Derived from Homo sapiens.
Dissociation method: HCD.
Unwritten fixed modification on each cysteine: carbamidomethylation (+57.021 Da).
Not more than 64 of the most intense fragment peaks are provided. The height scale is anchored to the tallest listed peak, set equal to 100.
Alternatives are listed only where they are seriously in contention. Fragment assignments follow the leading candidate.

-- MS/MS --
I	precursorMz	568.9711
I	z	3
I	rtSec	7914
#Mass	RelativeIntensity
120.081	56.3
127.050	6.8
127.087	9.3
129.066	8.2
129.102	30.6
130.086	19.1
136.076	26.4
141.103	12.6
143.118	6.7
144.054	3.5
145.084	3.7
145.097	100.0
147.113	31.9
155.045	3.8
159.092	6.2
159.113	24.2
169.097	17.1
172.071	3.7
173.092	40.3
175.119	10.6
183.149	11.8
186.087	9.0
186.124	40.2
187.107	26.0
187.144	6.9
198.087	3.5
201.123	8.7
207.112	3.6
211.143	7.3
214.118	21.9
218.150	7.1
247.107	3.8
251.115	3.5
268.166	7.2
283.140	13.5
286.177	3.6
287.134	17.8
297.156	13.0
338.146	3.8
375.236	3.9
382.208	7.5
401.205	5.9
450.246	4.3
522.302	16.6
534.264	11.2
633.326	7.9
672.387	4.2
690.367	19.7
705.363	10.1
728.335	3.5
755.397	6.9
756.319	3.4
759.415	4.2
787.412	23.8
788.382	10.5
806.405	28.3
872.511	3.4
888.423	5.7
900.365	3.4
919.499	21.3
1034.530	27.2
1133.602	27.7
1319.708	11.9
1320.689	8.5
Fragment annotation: 147.113 is y1, 705.363 is y5, 806.405 is y6, 919.499 is y7, 1034.530 is y8, 1133.602 is y9, 1319.708 is y11, 173.092 is b2, 287.134 is b3, 129.102 is y1-H2O, 130.086 is y1-NH3, 145.097 is a2, 268.166 is int. VSV-H2O, 286.177 is int. VSV, 401.205 is int. SVVD
Best candidate: TANVSVVDLTCRLEK
Assignment confidence: almost certain, 99%
Calculated mass: 1703.8876 Da; Mass error: +2.3 ppm; Share of listed intensity explained: 42%; Backbone bonds with an ion: 9 of 14; Source protein: Glyceraldehyde-3-phosphate dehydrogenase (GAPDH, P04406); Position in protein: 237-251; Residues the ladder does not order: T1-A2, S5-V6, C11-E14